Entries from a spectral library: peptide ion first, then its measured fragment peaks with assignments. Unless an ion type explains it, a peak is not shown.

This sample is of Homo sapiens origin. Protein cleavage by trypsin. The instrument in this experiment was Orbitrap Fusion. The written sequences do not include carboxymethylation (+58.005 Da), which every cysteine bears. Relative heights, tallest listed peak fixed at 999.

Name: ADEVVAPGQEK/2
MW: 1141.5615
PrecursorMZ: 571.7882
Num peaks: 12
129.102 223 y1-H2O
147.113 137 y1
187.071 290 b2
283.139 92 internal-PGQ
316.114 605 b3
325.187 169 internal-VAPG
387.192 135 y3-NH3
415.184 137 b4
558.291 999 y5
629.329 534 y6
728.400 446 y7
827.473 148 y8
Est. probability: 99%